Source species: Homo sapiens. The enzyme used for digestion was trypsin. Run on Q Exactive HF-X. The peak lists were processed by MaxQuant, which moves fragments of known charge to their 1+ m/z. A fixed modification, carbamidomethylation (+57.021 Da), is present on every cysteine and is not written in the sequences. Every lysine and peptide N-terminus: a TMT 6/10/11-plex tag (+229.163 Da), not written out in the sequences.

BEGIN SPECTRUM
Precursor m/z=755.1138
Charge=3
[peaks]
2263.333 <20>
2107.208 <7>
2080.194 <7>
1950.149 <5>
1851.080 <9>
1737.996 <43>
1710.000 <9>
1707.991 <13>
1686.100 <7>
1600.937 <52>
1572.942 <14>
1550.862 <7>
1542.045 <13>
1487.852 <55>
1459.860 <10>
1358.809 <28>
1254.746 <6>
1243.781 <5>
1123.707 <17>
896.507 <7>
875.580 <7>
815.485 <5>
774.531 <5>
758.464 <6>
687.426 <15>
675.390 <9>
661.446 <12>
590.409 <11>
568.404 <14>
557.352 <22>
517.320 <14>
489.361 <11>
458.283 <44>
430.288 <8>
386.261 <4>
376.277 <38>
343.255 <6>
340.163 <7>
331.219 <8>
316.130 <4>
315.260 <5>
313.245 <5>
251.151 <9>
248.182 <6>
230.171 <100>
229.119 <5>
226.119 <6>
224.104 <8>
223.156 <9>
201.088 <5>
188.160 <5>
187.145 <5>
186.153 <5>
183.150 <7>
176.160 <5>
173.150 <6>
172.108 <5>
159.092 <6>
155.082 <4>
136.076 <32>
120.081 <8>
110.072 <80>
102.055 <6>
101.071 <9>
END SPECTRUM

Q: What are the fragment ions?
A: 376.277: y1 +K, 1123.707: y5, 1254.746: y6 +M, 343.255: b1 +L, 458.283: b2 +D, 557.352: b3 +V, 896.507: b6 +PQN, 315.260: a1, 430.288: a2, 2263.333: p, 101.071: imm(Q), 120.081: imm(F), 159.092: imm(W), 230.171: intact tag

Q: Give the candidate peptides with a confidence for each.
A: LDVPQNLMFGKWK
Probability: 99%

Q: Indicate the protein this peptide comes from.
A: CD166 antigen (ALCAM, Q13740), residues 45 to 57.

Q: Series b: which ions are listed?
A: b1, b2, b3 and b6.

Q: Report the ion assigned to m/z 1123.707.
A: m/z 1123.707: y5, the last 5 residues (FGKWK), charge 1+.